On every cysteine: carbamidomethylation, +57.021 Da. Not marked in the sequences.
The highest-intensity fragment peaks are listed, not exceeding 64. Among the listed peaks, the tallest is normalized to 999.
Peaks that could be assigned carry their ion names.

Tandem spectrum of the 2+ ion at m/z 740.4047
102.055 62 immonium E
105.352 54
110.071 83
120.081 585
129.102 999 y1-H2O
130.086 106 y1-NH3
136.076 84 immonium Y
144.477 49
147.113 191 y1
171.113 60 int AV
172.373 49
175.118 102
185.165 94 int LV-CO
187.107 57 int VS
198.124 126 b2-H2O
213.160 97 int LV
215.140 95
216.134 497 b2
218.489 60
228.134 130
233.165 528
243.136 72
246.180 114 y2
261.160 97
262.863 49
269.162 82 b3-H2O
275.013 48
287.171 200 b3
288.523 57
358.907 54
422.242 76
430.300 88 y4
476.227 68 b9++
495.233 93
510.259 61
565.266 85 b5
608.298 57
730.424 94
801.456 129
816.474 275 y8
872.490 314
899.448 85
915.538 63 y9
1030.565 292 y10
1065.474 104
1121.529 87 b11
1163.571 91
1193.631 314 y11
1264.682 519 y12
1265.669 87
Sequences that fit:
  SKAYDVSEAVALVK, probability 99%
Formula: C66H110N16O22; Error: -2.2 ppm; Intensity explained: 58%; Protein match: Large ribosomal subunit protein uL1 (rplA, Q06797); Location: 18-31; Taxon: Bacillus subtilis; Neutral mass: 1478.795 Da

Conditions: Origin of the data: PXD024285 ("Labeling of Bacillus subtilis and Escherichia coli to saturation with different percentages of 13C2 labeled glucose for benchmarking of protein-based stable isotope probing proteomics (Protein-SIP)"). Organisms in this study: Escherichia coli and Bacillus subtilis subsp. subtilis 6051-HGW. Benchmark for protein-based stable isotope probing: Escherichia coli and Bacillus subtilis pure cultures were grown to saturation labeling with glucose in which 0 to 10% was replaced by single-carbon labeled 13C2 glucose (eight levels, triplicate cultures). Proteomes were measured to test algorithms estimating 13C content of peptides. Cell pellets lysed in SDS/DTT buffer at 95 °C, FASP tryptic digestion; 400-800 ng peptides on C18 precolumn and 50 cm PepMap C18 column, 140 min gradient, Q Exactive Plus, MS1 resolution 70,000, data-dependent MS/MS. Conditions of this sample: strain: ATCC 6051; material: cells; medium: Bacillus minimal medium with glucose; treatment: glucose-2-13C labeling; dose: 0% 13C2 glucose (natural abundance). The protease here was trypsin. Instrument: Q Exactive Plus, HCD.